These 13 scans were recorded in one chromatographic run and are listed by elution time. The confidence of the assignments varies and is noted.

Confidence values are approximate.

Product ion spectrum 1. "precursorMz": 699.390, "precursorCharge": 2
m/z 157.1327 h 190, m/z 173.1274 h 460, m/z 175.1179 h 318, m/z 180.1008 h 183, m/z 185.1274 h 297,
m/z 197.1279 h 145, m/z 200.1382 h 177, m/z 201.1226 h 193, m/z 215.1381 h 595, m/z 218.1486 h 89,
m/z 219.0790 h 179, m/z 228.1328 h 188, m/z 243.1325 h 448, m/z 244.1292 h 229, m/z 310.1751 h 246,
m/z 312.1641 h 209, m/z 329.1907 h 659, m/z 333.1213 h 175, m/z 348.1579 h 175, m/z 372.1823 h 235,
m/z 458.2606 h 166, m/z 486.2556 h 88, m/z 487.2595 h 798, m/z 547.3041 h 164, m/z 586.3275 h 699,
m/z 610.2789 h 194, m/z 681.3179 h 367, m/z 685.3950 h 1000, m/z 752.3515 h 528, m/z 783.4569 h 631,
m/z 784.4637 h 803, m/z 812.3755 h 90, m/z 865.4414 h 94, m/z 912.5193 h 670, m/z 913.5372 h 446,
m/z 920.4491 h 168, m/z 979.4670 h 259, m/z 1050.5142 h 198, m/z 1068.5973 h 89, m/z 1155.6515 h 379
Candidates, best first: {"VEAGQQVVVGTPGR picked at isotope +1": 0.90}
PTMs: none
Monoisotopic mass: 1395.7470 Da
Bonds covered: 7 of 13
Neutral mass: 1396.765 Da (M+1 peak)
What each peak is: 175.12 = y1 | 200.14 = int. QV-CO | 201.12 = a2 | 228.13 = int. QV | 312.16 = y3-NH3 | 329.19 = y3 | 487.26 = y5 | 586.33 = y6 | 685.40 = y7 | 784.46 = y8 | 912.52 = y9

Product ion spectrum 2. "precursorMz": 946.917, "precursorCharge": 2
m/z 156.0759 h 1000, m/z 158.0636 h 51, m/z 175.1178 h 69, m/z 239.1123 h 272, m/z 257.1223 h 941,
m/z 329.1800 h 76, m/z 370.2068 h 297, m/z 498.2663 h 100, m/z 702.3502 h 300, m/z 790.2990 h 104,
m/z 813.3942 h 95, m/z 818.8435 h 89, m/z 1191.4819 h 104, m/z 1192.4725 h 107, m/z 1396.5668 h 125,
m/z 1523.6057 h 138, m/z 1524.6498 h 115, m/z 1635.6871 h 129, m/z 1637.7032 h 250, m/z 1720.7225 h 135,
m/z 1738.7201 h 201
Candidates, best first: {"KEAEGC[Carbamidomethyl]DC[Carbamidomethyl]LQGFQLTH": 0.99}
PTMs: carbamidomethylation on C6 and carbamidomethylation on C8
Monoisotopic mass: 1891.8193 Da
Bonds covered: 8 of 15
Neutral mass: 1891.819 Da
Peptide ends: one end was not made by the enzyme
What each peak is: 156.08 = y1 | 239.11 = y2-H2O | 257.12 = y2 | 329.18 = b3 | 370.21 = y3 | 498.27 = y4 | 702.35 = y6 | 790.30 = b7 | 813.39 = y7-NH3 | 818.84 = b14++ | 1191.48 = b10 | 1523.61 = b13 | 1635.69 = y14 | 1720.72 = b15-NH3

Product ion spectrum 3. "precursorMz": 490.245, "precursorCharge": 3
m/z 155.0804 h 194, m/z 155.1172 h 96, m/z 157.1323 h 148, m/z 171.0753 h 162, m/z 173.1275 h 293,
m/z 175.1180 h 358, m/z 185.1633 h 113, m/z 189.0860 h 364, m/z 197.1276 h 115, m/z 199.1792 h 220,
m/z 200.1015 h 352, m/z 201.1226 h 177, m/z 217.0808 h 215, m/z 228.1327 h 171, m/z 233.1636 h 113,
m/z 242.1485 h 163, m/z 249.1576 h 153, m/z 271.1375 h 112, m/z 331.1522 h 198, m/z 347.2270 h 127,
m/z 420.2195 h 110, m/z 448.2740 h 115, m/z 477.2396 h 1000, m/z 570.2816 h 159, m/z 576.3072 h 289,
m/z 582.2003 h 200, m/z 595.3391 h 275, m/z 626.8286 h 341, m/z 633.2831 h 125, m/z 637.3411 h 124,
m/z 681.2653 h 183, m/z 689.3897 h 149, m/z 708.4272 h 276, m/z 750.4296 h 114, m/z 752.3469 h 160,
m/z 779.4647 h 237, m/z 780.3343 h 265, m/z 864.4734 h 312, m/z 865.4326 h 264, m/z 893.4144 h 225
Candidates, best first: {"SEIDDVVLVGGSTR and a sodium ion in place of a proton (+21.982 Da), position not fixed by the fragments": 0.90}
Neutral mass: 1467.713 Da
What each peak is: 175.12 = y1 | 189.09 = a2 | 217.08 = b2 | 420.22 = y4 | 477.24 = y5 | 570.28 = y11++ | 576.31 = y6 | 582.20 = b5 | 626.83 = y12++ | 681.27 = b6 | 689.39 = y7 | 780.33 = b7 | 893.41 = b8

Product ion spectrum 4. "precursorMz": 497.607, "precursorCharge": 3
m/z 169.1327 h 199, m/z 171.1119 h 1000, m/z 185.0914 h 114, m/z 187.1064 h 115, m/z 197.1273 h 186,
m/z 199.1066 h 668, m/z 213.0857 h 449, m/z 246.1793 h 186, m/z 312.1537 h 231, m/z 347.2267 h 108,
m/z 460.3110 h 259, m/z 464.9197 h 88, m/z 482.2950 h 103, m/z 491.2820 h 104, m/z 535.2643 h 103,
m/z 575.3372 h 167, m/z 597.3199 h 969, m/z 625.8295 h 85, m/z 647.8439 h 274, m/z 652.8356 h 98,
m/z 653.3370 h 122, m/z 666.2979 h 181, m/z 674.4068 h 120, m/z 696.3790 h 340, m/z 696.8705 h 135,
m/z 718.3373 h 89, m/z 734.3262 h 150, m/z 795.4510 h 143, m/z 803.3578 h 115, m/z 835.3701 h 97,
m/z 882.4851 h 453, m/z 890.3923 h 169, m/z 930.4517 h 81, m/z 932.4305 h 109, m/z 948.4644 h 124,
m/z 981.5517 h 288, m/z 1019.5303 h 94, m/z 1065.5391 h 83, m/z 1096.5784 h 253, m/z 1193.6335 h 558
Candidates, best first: no reliable match
Neutral mass: 1489.799 Da

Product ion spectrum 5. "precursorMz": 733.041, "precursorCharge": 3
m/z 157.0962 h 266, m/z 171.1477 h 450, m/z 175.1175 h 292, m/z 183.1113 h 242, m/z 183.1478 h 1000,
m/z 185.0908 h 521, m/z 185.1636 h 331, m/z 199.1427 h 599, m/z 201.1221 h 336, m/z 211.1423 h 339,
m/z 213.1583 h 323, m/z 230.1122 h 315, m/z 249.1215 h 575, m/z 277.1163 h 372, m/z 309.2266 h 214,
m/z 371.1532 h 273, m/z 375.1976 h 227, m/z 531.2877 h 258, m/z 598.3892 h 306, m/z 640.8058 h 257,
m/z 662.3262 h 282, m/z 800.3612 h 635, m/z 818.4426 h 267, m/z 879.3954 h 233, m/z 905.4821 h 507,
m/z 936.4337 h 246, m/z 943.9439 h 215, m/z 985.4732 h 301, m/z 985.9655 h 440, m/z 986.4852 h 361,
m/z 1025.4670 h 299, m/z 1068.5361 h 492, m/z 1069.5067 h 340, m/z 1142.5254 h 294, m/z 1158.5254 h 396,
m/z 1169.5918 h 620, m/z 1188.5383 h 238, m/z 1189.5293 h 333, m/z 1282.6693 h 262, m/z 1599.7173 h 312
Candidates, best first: {"KVVISAPSADAPMFVMGVNNK plus a sodium ion in place of a proton (+21.982 Da), site not determined": 0.40}
Neutral mass: 2196.101 Da
What each peak is: 211.14 = b2-NH3 | 309.23 = b3-H2O | 375.20 = y3 | 531.29 = y5 | 598.39 = b6 | 662.33 = y6 | 800.36 = y15++ | 879.40 = y17++ | 985.47 = y19++ | 1599.72 = y15

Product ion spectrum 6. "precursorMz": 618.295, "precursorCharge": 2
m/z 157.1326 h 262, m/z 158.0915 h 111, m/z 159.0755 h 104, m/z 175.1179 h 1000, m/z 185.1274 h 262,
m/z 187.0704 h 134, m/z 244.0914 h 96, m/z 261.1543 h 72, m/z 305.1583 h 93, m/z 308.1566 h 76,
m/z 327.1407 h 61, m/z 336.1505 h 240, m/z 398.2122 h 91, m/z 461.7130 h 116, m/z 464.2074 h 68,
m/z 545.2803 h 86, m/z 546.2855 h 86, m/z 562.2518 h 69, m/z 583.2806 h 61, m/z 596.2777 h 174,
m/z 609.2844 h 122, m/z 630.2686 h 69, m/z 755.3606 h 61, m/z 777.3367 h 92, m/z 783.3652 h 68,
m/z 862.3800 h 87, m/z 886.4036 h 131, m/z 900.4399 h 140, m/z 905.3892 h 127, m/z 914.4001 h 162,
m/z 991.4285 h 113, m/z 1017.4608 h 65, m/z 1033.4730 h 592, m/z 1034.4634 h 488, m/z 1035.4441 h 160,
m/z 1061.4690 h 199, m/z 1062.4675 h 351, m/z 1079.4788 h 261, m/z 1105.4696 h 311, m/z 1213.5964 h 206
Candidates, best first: {"IAEQFTAMFR plus a sodium ion in place of a proton (+21.982 Da), site not determined": 0.90}
Neutral mass: 1234.575 Da
What each peak is: 157.13 = a2 | 158.09 = y1-NH3 | 175.12 = y1 | 185.13 = b2 | 305.16 = y2-NH3 | 308.16 = a3 | 336.15 = b3 | 464.21 = b4 | 609.28 = prec-H2O++ | 755.36 = a7 | 783.37 = b7 | 886.40 = a8 | 900.44 = y7 | 914.40 = b8 | 1033.47 = a9 | 1061.47 = b9 | 1105.47 = y9-NH3

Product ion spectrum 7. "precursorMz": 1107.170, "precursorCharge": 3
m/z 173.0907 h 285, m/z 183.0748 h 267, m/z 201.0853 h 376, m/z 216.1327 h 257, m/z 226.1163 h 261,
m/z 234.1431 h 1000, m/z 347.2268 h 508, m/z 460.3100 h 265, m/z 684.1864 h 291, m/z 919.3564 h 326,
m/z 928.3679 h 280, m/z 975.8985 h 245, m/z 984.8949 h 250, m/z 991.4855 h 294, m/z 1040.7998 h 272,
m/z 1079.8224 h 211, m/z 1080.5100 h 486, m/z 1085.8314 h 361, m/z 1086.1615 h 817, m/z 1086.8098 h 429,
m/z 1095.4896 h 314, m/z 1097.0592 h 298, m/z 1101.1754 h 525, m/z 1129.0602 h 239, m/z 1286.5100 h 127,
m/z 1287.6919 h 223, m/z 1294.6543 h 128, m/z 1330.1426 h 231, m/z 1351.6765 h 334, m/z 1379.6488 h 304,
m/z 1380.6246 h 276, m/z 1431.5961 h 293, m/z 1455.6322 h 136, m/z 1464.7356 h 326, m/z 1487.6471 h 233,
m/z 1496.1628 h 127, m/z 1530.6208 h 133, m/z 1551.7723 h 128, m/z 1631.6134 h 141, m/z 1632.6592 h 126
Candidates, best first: {"EAEGC[Carbamidomethyl]DC[Carbamidomethyl]LQGFQLTHSLGGGTGSGM[Oxidation]GTLLISK with a sodium ion in place of a proton (+21.982 Da); the site is not settled": 0.40}
Neutral mass: 3318.488 Da
What each peak is: 173.09 = a2 | 183.07 = b2-H2O | 201.09 = b2 | 216.13 = y2-H2O | 234.14 = y2 | 347.23 = y3 | 460.31 = y4 | 684.19 = b6 | 919.36 = b16-H2O++ | 928.37 = b16++ | 975.90 = b17-H2O++ | 984.89 = b17++ | 1085.83 = prec-CH4SO+++ | 1086.16 = prec-CH4SO+++ iso1 | 1286.51 = b25-NH3++ | 1294.65 = y14 | 1351.68 = y15

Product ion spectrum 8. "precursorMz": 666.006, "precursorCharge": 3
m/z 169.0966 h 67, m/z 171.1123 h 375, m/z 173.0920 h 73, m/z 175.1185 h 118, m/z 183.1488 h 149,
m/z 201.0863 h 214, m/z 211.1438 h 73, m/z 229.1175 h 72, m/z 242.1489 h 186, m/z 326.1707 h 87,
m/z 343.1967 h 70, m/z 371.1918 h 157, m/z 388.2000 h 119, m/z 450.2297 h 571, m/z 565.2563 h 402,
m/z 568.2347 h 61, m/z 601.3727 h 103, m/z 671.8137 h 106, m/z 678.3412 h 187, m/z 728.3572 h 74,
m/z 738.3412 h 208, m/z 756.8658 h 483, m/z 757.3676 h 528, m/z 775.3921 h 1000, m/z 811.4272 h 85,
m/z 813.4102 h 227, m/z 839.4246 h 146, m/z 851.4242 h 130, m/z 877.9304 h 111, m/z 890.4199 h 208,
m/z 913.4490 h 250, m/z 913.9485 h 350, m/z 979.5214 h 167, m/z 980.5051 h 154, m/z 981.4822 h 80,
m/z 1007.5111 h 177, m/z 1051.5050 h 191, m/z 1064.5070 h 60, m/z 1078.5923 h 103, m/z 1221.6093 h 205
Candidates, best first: not identified
Neutral mass: 1994.996 Da

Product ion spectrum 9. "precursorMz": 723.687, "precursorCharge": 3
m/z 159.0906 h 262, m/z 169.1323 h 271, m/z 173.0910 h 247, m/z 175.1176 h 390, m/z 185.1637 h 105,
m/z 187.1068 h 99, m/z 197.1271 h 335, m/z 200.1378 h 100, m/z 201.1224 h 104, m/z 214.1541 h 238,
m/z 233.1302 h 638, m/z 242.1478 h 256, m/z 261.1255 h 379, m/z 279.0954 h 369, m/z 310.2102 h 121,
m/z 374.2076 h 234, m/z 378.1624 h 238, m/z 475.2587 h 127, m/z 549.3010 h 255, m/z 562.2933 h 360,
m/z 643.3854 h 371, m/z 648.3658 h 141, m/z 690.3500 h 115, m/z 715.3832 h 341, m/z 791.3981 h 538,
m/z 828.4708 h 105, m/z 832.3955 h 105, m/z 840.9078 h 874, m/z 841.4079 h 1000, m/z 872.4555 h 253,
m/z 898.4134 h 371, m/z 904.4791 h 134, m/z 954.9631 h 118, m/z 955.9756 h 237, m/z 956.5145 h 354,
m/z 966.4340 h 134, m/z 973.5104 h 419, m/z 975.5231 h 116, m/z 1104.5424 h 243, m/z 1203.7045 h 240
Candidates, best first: {"M[Oxidation]LLDPMGGIVMTNDGNAILR, carrying a sodium ion in place of a proton (+21.982 Da) at an undetermined site": 0.40}
Neutral mass: 2168.039 Da
What each peak is: 175.12 = y1 | 197.13 = b2-CH4SO | 233.13 = a2 | 261.13 = b2 | 310.21 = b3-CH4SO | 374.21 = b3 | 643.39 = y6 | 872.46 = y8 | 898.41 = y17++ | 954.96 = y18++ | 966.43 = b9 | 973.51 = y9 | 1104.54 = y10

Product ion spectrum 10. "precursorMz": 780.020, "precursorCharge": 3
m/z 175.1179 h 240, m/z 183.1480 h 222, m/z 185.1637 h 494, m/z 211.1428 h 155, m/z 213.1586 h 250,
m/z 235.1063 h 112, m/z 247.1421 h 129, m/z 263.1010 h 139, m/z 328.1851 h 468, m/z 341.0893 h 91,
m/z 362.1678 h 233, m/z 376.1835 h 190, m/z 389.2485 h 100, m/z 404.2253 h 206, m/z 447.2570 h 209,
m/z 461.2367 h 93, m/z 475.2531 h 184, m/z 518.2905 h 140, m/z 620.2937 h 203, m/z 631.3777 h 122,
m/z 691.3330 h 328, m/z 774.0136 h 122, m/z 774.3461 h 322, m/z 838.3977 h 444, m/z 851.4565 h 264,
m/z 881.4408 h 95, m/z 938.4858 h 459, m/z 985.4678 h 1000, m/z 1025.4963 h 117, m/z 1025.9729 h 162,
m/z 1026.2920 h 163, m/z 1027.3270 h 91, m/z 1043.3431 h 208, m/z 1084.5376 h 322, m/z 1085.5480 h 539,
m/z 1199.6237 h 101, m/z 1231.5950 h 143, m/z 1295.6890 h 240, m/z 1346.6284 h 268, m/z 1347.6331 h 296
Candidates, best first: {"QC[Carbamidomethyl]C[Carbamidomethyl]ESNLEPLFSGYIETLR with a sodium ion in place of a proton (+21.982 Da); the site is not settled": 0.90}
Neutral mass: 2337.038 Da
What each peak is: 175.12 = y1 | 362.17 = int. LE[Cation:Na]P | 389.25 = y3 | 461.24 = y8-NH3++ | 475.25 = int. LE[Cation:Na]PL | 518.29 = y4 | 631.38 = y5 | 774.01 = prec-H2O+++ | 774.35 = prec-NH3+++ | 851.46 = y7 | 938.49 = y8 | 1043.34 = b8 | 1085.55 = y9 | 1295.69 = y11

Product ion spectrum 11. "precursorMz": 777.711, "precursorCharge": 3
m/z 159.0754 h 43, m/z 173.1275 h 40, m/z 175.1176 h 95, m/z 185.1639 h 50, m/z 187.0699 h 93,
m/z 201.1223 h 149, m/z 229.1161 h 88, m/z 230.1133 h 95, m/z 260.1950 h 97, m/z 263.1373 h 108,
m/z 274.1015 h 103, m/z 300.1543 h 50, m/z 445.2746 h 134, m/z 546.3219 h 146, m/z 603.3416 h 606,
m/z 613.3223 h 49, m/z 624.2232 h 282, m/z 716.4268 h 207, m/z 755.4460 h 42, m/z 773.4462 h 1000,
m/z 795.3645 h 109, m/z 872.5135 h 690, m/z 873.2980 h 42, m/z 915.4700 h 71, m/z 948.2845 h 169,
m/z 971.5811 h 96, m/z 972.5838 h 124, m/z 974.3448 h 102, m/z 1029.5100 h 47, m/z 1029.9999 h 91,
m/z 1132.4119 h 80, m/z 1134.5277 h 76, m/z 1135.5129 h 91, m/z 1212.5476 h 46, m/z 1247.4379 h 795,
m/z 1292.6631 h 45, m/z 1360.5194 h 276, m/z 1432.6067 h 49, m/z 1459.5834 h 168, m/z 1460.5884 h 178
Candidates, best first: {"SGETEDC[Carbamidomethyl]FIADLVVGLGTGQIK with a sodium ion in place of a proton (+21.982 Da); the site is not settled": 0.90}
Neutral mass: 2330.111 Da
What each peak is: 159.08 = int. GT | 187.07 = int. GE | 201.12 = int. DL-CO | 229.12 = int. DL | 260.20 = y2 | 274.10 = b3 | 300.15 = int. IAD | 445.27 = y4 | 546.32 = y5 | 603.34 = y6 | 716.43 = y7 | 755.45 = y8-H2O | 773.45 = y8 | 872.51 = y9 | 948.28 = b8 | 971.58 = y10 | 1029.51 = y19++ | 1132.41 = b10 | 1247.44 = b11 | 1360.52 = b12 | 1459.58 = b13 | 1460.59 = b13 iso1

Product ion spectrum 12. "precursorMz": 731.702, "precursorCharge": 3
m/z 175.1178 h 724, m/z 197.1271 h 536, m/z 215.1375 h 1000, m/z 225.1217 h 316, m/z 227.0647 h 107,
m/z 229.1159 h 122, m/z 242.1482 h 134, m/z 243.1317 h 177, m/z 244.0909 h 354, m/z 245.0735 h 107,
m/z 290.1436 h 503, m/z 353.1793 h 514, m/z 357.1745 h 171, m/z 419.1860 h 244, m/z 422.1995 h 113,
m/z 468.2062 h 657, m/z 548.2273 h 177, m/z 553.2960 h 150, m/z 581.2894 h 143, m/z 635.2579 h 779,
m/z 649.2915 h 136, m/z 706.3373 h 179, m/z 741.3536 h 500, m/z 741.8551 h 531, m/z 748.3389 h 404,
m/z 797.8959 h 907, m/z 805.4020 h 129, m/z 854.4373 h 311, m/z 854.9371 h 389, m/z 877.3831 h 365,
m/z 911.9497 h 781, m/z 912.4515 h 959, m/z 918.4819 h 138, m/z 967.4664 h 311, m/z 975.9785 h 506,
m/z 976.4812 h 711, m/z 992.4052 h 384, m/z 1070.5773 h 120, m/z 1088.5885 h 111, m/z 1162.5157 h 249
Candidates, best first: unidentified
Neutral mass: 2192.084 Da

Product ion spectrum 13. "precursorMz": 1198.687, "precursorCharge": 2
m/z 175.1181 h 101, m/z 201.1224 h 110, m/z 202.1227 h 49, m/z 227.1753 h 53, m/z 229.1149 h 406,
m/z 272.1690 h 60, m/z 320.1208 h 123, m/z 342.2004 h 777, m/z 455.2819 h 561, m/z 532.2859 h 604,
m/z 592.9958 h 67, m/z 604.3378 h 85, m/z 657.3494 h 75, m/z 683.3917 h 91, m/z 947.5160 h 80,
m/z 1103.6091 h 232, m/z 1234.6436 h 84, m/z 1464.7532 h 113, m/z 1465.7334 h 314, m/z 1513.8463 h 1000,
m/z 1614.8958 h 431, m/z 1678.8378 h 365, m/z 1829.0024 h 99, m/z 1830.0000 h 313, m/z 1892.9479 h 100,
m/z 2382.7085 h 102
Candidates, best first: unknown
Neutral mass: 2395.359 Da

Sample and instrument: enzyme=trypsin. Source instrument: Q Exactive.